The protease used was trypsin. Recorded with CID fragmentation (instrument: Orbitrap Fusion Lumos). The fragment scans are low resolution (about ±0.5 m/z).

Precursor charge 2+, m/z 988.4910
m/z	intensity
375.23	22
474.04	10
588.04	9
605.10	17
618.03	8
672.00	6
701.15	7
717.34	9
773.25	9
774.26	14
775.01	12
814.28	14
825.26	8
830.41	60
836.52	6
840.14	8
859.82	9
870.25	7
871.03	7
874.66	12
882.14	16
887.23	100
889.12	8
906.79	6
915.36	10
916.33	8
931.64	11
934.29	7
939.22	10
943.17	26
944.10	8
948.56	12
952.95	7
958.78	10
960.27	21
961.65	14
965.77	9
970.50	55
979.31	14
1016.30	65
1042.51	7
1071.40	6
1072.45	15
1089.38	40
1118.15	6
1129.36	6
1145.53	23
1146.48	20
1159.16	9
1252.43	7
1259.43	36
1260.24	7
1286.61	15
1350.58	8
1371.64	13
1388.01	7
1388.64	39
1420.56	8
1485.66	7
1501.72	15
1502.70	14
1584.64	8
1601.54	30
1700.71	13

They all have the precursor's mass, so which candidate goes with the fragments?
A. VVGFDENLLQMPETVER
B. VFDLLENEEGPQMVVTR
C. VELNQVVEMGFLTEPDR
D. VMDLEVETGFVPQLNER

B, which is VFDLLENEEGPQMVVTR.

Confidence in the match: confident, 99%
Identified fragments:
375.23 y3
474.04 y4
605.10 y5
717.34 b6
814.28 b7-NH3
830.41 y7
870.25 y8-NH3
887.23 y8
939.22 y16^2
960.27 b8
979.31 precursor-H2O^2
1016.30 y9
1071.40 b9-H2O
1072.45 b9-NH3
1089.38 b9
1129.36 b10-NH3
1145.53 y10
1259.43 y11
1260.24 y11 iso1
1371.64 b12
1388.64 y12
1485.66 b13-NH3
1501.72 y13
1584.64 b14-NH3
1601.54 b14
1700.71 b15